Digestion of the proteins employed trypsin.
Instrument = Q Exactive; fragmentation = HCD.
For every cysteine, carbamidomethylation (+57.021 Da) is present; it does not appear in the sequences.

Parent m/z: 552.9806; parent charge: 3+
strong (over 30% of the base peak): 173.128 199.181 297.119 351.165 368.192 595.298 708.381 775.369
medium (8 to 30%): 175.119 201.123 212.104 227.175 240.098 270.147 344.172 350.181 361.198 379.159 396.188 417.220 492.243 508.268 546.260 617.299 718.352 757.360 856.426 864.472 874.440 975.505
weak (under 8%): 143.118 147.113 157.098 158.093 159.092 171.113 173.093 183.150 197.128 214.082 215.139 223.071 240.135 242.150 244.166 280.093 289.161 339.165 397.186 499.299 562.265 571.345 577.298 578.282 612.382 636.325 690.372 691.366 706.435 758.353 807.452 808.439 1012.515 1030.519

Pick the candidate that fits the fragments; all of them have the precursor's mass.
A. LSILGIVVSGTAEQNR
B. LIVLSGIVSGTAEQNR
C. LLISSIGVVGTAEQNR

C, peptide LLISSIGVVGTAEQNR. Matched b and y ions stand at 8 for A, 8 for B and 10 for C.

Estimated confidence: 99%
Matched peaks:
y(1)	175.119
y(2)	289.161
y(3)	417.220
y(4)	546.260
y(5)	617.299
y(6)	718.352
y(7)	775.369
y(8)	874.440
y(10)	1030.519
b(2)	227.175
y(1)-NH3	158.093
y(6)-NH3++	351.165
y(7)-H2O	757.360
y(8)-H2O	856.426
y(10)-H2O	1012.515
a(2)	199.181